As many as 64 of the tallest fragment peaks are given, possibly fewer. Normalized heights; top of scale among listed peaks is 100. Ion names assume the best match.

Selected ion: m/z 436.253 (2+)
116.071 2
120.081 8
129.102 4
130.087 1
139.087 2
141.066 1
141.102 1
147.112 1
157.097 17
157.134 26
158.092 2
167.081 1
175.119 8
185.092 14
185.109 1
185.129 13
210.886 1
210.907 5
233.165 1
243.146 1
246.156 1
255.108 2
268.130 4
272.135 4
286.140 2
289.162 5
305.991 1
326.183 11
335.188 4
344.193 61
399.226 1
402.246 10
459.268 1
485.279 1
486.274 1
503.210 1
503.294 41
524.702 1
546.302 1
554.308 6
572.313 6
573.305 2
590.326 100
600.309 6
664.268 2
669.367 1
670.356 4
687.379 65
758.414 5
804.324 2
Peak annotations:
| m/z | ion |
|---|---|
| 157.097 | internal-PS-CO |
| 157.134 | a2 |
| 158.092 | y1-NH3 |
| 167.081 | internal-PS-H2O |
| 175.119 | y1 |
| 185.092 | internal-PS |
| 185.129 | b2 |
| 243.146 | y4-H2O++ |
| 268.130 | internal-PST-H2O |
| 272.135 | y2-NH3 |
| 286.140 | internal-PST |
| 289.162 | y2 |
| 335.188 | y6-H2O++ |
| 344.193 | y6++ |
| 399.226 | internal-PSTL |
| 402.246 | y3 |
| 485.279 | y4-H2O |
| 503.294 | y4 |
| 572.313 | y5-H2O |
| 573.305 | y5-NH3 |
| 590.326 | y5 |
| 669.367 | y6-H2O |
| 670.356 | y6-NH3 |
| 687.379 | y6 |
| 758.414 | y7 |
Best hit: LAPSTLNR [99%]
Elemental formula: C37H66N12O12 | Share of listed intensity explained: 86% | Bond coverage: 7 of 7 | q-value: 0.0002 | Source protein: Nitroreductase-family protein (CD630_11250, Q18AY4) | Protein positions: 208-215 | Species: Clostridioides difficile | Observed mass: 870.491 Da

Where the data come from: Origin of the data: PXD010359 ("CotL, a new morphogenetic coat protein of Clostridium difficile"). Taxon: Clostridioides difficile 630. Digestion protease: trypsin. Fragmentation was carried out by HCD, with Q Exactive HF as the instrument.